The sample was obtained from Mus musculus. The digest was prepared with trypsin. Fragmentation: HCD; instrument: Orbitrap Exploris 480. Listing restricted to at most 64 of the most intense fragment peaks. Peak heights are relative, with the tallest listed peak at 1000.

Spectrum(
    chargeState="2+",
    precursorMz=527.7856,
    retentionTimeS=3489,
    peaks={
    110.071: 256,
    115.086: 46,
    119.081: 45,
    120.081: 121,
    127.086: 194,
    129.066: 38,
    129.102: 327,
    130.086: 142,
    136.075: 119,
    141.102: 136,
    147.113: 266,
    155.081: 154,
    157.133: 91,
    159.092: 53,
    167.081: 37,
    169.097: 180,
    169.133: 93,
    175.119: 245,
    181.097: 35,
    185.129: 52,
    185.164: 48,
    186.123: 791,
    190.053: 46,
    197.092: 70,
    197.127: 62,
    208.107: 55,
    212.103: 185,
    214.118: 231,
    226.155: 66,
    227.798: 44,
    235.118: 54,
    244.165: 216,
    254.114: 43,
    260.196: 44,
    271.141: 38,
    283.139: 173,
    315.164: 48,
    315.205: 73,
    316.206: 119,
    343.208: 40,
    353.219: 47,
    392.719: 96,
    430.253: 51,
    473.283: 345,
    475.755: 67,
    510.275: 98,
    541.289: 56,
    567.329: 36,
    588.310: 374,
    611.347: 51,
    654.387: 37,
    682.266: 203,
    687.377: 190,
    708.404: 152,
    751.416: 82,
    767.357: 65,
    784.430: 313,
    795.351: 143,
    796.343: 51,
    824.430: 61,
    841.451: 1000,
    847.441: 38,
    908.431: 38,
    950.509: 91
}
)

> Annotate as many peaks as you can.
y8+ = 841.451 | a2+ = 186.123 | y5+ = 588.310 | y4+ = 473.283 | y7+ = 784.430 | y1+ = 175.119 | b2+ = 214.118 | internal GP-CO = 127.086 | y6+ = 687.377 | internal GP = 155.081 | y7++ = 392.719 | internal PV-CO = 169.133 | b2-NH3+ = 197.092 | internal PV = 197.127 | y8-NH3+ = 824.430 | internal VGPV = 353.219 | b3-NH3+ = 254.114 | b3+ = 271.141

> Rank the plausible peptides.
  NVGPVDAQVR: very high